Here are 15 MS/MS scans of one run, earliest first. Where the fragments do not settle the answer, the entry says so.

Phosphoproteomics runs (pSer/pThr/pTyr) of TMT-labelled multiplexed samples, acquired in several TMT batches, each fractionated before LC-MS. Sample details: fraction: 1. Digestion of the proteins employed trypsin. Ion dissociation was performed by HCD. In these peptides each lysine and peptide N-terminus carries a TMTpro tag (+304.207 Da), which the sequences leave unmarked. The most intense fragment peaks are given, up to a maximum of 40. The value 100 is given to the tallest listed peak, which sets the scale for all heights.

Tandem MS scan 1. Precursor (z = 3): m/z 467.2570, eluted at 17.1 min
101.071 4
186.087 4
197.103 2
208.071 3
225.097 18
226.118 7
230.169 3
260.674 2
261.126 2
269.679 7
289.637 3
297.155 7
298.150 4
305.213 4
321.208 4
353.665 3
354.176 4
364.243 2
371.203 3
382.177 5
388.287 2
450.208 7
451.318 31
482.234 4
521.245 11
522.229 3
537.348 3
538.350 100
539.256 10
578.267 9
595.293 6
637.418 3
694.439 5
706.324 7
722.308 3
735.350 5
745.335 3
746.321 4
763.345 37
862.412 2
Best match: ASY[+79.9663]GVSK
ID confidence: highly likely
Runners-up: nothing close
Chemical formula: C47[13C]14H101N10[15N]4O20P; Share of listed intensity explained: 44%; Cleavages seen: 4 of 6; Order taken from the database: A1-Y3
Fragment matches:
y(2)-H2O(2+) 260.67
y(2)(2+) 269.68
intact tag 305.21
y(1) 451.32
y(2) 538.35
y(3) 637.42
y(4) 694.44

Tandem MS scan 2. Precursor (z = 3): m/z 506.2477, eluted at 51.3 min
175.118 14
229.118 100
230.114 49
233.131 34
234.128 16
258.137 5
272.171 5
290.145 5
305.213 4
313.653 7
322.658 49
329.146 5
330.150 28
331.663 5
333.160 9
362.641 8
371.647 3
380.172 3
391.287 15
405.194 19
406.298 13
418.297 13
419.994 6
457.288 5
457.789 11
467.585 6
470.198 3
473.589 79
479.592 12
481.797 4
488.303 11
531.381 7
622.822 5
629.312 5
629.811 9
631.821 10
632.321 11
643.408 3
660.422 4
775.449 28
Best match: LIEDERS[+79.9663]DR
ID confidence: almost certain
Runners-up: nothing close
Chemical formula: C53[13C]7H103N16[15N]2O25P; Share of listed intensity explained: 36%; Cleavages seen: 6 of 8; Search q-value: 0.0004; Order taken from the database: E5-S7
Fragment matches:
y(1) 175.12
y(4)-H3PO4(2+) 258.14
y(2) 290.15
intact tag 305.21
y(5)-H3PO4(2+) 322.66
y(5)-H2O(2+) 362.64
y(5)(2+) 371.65
y(6)-H3PO4(2+) 380.17
b(1) 418.30
precursor-H3PO4(3+) 473.59
b(2) 531.38
b(8)-H3PO4(2+) 622.82
b(3) 660.42
b(4) 775.45

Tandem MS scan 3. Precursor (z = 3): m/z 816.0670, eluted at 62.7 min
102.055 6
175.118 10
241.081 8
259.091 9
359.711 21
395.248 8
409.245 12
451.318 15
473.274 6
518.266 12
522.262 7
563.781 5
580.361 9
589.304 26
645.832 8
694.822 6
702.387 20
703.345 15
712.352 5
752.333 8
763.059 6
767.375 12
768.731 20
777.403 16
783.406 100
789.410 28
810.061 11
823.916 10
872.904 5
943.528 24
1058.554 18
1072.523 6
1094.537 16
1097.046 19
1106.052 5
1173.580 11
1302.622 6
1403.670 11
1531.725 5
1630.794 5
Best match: S[+79.9663]RTSVQTEDDQLIAGQSAR
ID confidence: about even
Runners-up: SRTS[+79.9663]VQTEDDQLIAGQSAR [less likely]; SRT[+79.9663]SVQTEDDQLIAGQSAR [less likely]
Fragment matches (best match):
E immonium 102.06
y(1) 175.12
b(4)-H3PO4(2+) 359.71
b(5)-H3PO4(2+) 409.25
b(6)-H3PO4(2+) 473.27
y(5) 518.27
b(6)(2+) 522.26
b(7)-H2O(2+) 563.78
y(6) 589.30
b(9)-H3PO4(2+) 645.83
b(9)(2+) 694.82
y(7) 702.39
b(10)-H3PO4(2+) 703.35
b(10)(2+) 752.33
b(11)-H3PO4(2+) 767.38
precursor-H3PO4(3+) 783.41
precursor-H2O(3+) 810.06
b(12)-H3PO4(2+) 823.92
b(12)(2+) 872.90
y(9) 943.53
y(10) 1058.55
y(11) 1173.58
y(12) 1302.62
y(13) 1403.67
y(14) 1531.73
y(15) 1630.79

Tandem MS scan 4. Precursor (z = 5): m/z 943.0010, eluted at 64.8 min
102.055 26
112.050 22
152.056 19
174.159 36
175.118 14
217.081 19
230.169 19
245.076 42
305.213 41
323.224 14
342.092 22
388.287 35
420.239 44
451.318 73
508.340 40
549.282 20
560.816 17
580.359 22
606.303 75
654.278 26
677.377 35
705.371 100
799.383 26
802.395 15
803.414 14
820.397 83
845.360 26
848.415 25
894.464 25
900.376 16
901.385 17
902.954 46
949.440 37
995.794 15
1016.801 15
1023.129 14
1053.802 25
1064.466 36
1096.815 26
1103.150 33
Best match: DEGVDEDNEEEDEDM[+15.9949]EDKEENEEDREVSS[+79.9663]EK
ID confidence: about even
Runners-up: DEGVDEDNEEEDEDM[+15.9949]EDKEENEEDREVS[+79.9663]SEK [about even]
Fragment matches (best match):
E immonium 102.06
int(DE-CO) 217.08
int(DE) 245.08
intact tag 305.21
b(1) 420.24
y(1) 451.32
b(2) 549.28
y(7)-H3PO4(2+) 560.82
y(2) 580.36
b(3) 606.30
a(4) 677.38
b(4) 705.37
y(14)(3+) 799.38
b(5) 820.40
b(6) 949.44
b(7) 1064.47

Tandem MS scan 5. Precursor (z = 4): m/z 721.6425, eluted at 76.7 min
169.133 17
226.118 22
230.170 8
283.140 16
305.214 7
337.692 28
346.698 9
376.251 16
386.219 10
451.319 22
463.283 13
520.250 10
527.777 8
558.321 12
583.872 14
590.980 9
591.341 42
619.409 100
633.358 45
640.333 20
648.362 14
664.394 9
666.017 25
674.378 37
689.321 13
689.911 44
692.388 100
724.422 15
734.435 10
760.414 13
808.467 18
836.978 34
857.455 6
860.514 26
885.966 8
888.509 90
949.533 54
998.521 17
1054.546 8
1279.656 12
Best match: ASQTPVPQGPAS[+79.9663]PDKDPAK
ID confidence: almost certain
Runners-up: nothing close
Chemical formula: C105[13C]21H207N26[15N]6O41P; Share of listed intensity explained: 78%; Cleavages seen: 12 of 18; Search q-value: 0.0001; Order taken from the database: P5-V6, P7-Q8, P10-S12, P13-D14, P17-A18
Fragment matches:
int(PQ) 226.12
int(PQG) 283.14
intact tag 305.21
b(1) 376.25
y(1) 451.32
b(2) 463.28
y(5)(2+) 583.87
y(11)(3+) 590.98
b(3) 591.34
y(3) 619.41
a(4) 664.39
y(13)(3+) 666.02
b(4)-H2O 674.38
y(7)(2+) 689.91
b(4) 692.39
y(8)-H3PO4(2+) 724.42
y(4) 734.44
int(PDKD) 760.41
y(10)-H3PO4(2+) 808.47
y(11)-H3PO4(2+) 836.98
y(10)(2+) 857.46
a(6) 860.51
y(11)(2+) 885.97
b(6) 888.51
y(13)-H3PO4(2+) 949.53
y(13)(2+) 998.52

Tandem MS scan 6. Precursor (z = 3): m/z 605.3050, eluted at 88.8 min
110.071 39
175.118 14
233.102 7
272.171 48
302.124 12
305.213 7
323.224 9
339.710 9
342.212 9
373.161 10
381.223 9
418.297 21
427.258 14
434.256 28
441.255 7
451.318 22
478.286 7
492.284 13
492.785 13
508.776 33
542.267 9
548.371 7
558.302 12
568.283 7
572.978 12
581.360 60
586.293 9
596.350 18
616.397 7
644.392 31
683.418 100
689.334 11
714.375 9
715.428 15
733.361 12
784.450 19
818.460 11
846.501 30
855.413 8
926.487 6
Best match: LYPPAHFGSTS[+79.9663]PR
ID confidence: more likely than not
Runners-up: LYPPAHFGS[+79.9663]TSPR [less likely]; LYPPAHFGST[+79.9663]SPR [less likely]
Fragment matches (best match):
H immonium 110.07
y(1) 175.12
y(2) 272.17
intact tag 305.21
b(1) 418.30
b(6)(2+) 492.28
b(6)(2+)+i 492.79
y(11)-H3PO4(2+) 568.28
b(2) 581.36
y(6)-H3PO4 586.29
y(7)-H3PO4 733.36
b(5) 846.50

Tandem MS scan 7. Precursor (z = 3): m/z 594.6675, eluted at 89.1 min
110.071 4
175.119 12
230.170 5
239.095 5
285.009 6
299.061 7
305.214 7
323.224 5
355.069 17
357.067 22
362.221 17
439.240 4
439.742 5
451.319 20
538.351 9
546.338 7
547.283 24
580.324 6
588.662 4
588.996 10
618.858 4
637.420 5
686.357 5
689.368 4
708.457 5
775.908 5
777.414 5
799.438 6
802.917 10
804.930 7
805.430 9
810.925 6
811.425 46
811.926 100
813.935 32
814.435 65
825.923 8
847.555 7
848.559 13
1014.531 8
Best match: TYS[-18.0106]LGSALRPSTSR
ID confidence: less likely
Runners-up: T[-18.0106]YSLGSALRPSTSR [less likely]
Fragment matches (best match):
y(1) 175.12
intact tag 305.21
y(5) 547.28
precursor-H2O(3+) 588.66
precursor-NH3(3+) 589.00
y(6)-NH3 686.36
y(7)-NH3 799.44
y(10)-NH3 1014.53

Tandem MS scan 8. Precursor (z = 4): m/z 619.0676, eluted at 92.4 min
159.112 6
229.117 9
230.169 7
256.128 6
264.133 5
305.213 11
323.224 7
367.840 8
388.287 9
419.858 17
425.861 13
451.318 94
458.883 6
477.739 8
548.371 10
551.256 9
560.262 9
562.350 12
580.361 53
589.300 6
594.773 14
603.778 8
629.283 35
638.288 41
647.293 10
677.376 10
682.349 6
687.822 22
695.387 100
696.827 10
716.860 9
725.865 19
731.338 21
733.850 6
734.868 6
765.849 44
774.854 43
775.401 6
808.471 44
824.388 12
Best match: RGSIS[+79.9663]SM[+15.9949]SSVSSVLDEK
ID confidence: about even
Runners-up: RGSISS[+79.9663]M[+15.9949]SSVSSVLDEK [less likely]; RGS[+79.9663]ISSM[+15.9949]SSVSSVLDEK [less likely]; RGSISSM[+15.9949]S[+79.9663]SVSSVLDEK [less likely]
Fragment matches (best match):
int(LD) 229.12
intact tag 305.21
y(1) 451.32
b(6)-H2O(2+) 477.74
b(7)-H2O(2+) 551.26
b(7)(2+) 560.26
y(2)-H2O 562.35
y(2) 580.36
b(8)-H2O(2+) 594.77
b(8)(2+) 603.78
b(9)-H2O(2+) 638.29
b(9)(2+) 647.29
y(3)-H2O 677.38
b(10)-H2O(2+) 687.82
y(3) 695.39
b(10)(2+) 696.83
b(11)-H2O(2+) 731.34
b(12)-H3PO4(2+) 734.87
b(12)-H2O(2+) 774.85
y(4) 808.47
b(13)-H2O(2+) 824.39

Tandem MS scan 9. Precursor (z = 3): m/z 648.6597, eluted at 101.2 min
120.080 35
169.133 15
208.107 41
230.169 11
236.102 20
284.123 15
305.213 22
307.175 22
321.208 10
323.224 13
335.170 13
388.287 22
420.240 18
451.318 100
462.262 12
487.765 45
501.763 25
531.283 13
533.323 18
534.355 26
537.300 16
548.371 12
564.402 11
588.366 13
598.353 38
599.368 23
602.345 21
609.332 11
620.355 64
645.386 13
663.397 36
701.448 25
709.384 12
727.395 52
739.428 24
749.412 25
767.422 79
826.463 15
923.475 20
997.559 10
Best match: DLSFSS[+79.9663]PVEM[+15.9949]K
ID confidence: highly likely
Runners-up: DLSFS[+79.9663]SPVEM[+15.9949]K [less likely]
Chemical formula: C70[13C]14H137N14[15N]4O29PS; Share of listed intensity explained: 61%; Cleavages seen: 9 of 10; Order taken from the database: S5-S6
Fragment matches (best match):
F immonium 120.08
intact tag 305.21
b(1) 420.24
y(1) 451.32
y(5)(2+) 462.26
b(2) 533.32
y(2)-CH4SO 534.36
y(2) 598.35
b(3)-H2O 602.35
b(3) 620.36
y(3)-CH4SO 663.40
y(3)-H2O 709.38
y(3) 727.40
a(4) 739.43
b(4)-H2O 749.41
b(4) 767.42
y(4) 826.46
b(6)-H3PO4 923.48

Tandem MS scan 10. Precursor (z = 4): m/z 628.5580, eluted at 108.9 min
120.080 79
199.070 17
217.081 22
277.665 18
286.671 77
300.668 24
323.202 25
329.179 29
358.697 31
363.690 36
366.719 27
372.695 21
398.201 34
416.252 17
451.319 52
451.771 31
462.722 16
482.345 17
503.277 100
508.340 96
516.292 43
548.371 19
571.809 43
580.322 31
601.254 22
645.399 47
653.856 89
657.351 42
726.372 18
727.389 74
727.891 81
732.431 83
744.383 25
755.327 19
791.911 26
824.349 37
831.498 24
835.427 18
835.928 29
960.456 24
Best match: ES[+79.9663]PGSSEFFQEAVSHGK
ID confidence: highly likely
Runners-up: nothing close
Chemical formula: C95[13C]14H166N23[15N]4O38P; Share of listed intensity explained: 78%; Cleavages seen: 14 of 16; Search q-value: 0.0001; Order taken from the database: E1-S2, P3-G4
Fragment matches:
F immonium 120.08
int(SE-H2O) 199.07
int(SE) 217.08
y(3)(2+) 323.20
y(4)(2+) 366.72
y(5)(2+) 416.25
y(1) 451.32
y(6)(2+) 451.77
b(2)-H3PO4 503.28
y(2) 508.34
y(7)(2+) 516.29
y(8)-NH3(2+) 571.81
y(8)(2+) 580.32
b(2) 601.25
y(3) 645.40
y(9)(2+) 653.86
b(4)-H3PO4 657.35
y(10)(2+) 727.39
y(10)(2+)+i 727.89
y(4) 732.43
b(5)-H3PO4 744.38
b(4) 755.33
y(11)(2+) 791.91
b(5)-H2O 824.35
y(5) 831.50
y(12)(2+) 835.43
y(12)(2+)+i 835.93
b(7)-H3PO4 960.46

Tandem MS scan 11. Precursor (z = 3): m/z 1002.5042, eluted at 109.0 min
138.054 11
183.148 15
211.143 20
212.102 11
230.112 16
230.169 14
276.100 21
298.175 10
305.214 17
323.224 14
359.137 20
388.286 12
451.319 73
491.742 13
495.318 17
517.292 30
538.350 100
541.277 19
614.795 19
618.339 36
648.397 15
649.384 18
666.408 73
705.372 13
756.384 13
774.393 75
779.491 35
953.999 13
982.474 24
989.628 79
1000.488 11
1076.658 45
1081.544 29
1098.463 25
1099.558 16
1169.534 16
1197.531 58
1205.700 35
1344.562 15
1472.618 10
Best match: PDTSS[+79.9663]PEVM[+15.9949]QTQVESPLLQSK
ID confidence: almost certain
Runners-up: nothing close
Chemical formula: C113[13C]14H212N27[15N]4O47PS; Share of listed intensity explained: 82%; Cleavages seen: 14 of 20; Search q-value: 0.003; Order taken from the database: P1-D2, S5-E7, T11-V13, P16-L17
Fragment matches:
int(PL-CO) 183.15
int(PL) 211.14
int(QT-H2O) 212.10
int(QT) 230.11
int(M[+15.9949]Q) 276.10
int(SPL) 298.18
intact tag 305.21
y(1) 451.32
y(6)(2+) 495.32
b(2) 517.29
y(2) 538.35
b(3) 618.34
y(3)-H2O 648.40
y(3)-NH3 649.38
y(3) 666.41
b(4) 705.37
b(5)-H3PO4 774.39
y(4) 779.49
y(6) 989.63
b(7)-H3PO4 1000.49
y(7) 1076.66
b(7) 1098.46
b(8)-H3PO4 1099.56
a(8) 1169.53
b(8) 1197.53
y(8) 1205.70
b(9) 1344.56
b(10) 1472.62

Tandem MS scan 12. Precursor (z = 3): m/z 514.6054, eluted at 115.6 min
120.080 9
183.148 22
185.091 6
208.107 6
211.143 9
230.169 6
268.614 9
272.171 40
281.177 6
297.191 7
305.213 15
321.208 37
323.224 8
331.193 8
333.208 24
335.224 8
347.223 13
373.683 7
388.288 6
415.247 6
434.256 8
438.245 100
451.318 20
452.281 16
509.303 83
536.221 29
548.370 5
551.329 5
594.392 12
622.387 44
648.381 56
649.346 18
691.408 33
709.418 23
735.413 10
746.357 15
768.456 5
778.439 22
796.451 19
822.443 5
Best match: FGLSSPLPS[+79.9663]PR
ID confidence: almost certain
Runners-up: nothing close
Chemical formula: C61[13C]7H110N15[15N]2O21P; Share of listed intensity explained: 76%; Cleavages seen: 7 of 10; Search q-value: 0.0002; Order taken from the database: P6-L7, P8-S9, P10-R11
Fragment matches:
F immonium 120.08
int(PL-CO) 183.15
int(SP) 185.09
int(PL) 211.14
y(4)(2+) 268.61
y(2) 272.17
intact tag 305.21
y(6)(2+) 373.68
y(4)-H3PO4 438.25
b(1) 452.28
b(2) 509.30
y(4) 536.22
y(5)-H3PO4 551.33
a(3) 594.39
b(3) 622.39
y(6)-H3PO4 648.38
b(4)-H2O 691.41
b(4) 709.42
y(7)-H3PO4 735.41
y(6) 746.36
a(5) 768.46
b(5)-H2O 778.44
b(5) 796.45
y(8)-H3PO4 822.44

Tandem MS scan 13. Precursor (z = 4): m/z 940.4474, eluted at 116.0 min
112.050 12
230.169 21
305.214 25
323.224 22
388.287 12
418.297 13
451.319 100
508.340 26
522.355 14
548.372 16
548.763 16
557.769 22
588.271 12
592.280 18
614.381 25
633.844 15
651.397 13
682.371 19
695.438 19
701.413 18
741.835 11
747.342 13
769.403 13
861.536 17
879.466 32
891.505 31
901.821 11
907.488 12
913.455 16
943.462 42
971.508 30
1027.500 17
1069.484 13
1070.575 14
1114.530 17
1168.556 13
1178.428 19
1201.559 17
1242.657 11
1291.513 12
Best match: TEFSGSNSSSETVLSSSAQDITAVNS[+79.9663]SSYK
ID confidence: about even
Runners-up: TEFSGSNSSSETVLSSSAQDITAVNSS[+79.9663]SYK [about even]
Fragment matches (best match):
intact tag 305.21
y(1) 451.32
y(2) 614.38
b(3) 682.37
y(3) 701.41
b(4) 769.40
b(6) 913.46
y(6)-H3PO4 971.51
b(7) 1027.50
y(6) 1069.48
y(7)-H3PO4 1070.58
b(8) 1114.53
y(7) 1168.56
b(9) 1201.56
y(9)-H3PO4 1242.66

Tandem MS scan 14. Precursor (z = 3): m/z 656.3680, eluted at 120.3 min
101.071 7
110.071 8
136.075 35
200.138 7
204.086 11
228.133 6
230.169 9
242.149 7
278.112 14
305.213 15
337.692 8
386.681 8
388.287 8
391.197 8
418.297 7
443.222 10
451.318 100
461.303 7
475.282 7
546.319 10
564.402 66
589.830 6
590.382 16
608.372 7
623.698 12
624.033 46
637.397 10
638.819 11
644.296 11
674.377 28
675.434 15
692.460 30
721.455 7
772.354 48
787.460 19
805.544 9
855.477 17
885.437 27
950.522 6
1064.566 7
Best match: S[+79.9663]TAQLYNLQLK
ID confidence: about even
Runners-up: ST[+79.9663]AQLYNLQLK [about even]
Fragment matches (best match):
Q immonium 101.07
Y immonium 136.08
int(NL-CO) 200.14
int(NL) 228.13
int(QL) 242.15
int(YN) 278.11
intact tag 305.21
int(LYN) 391.20
y(1) 451.32
b(2)-H3PO4 475.28
b(3)-H3PO4 546.32
y(2) 564.40
b(3) 644.30
b(4)-H3PO4 674.38
y(3)-NH3 675.43
y(3) 692.46
b(4) 772.35
b(5)-H3PO4 787.46
y(4) 805.54
b(5) 885.44
b(6)-H3PO4 950.52
b(7)-H3PO4 1064.57

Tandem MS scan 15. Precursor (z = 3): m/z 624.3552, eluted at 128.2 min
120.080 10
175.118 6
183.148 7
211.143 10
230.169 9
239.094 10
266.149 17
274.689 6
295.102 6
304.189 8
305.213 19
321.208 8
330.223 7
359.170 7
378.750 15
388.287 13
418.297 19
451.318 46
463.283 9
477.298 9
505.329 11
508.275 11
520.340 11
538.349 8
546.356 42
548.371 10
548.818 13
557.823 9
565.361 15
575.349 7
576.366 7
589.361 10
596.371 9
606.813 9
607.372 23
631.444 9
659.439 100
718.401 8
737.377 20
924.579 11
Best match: LQLPPALES[+79.9663]SK
ID confidence: more likely than not
Runners-up: LQLPPALESS[+79.9663]K [less likely]
Fragment matches (best match):
int(LP-CO) 183.15
int(LP) 211.14
int(PPA) 266.15
y(3)-H3PO4(2+) 304.19
intact tag 305.21
b(1) 418.30
y(1) 451.32
int(PPALE) 508.28
y(2)-H2O 520.34
y(2) 538.35
b(2) 546.36
y(8)-H3PO4(2+) 557.82
y(8)(2+) 606.81
y(3)-H3PO4 607.37
a(3) 631.44
b(3) 659.44
b(6) 924.58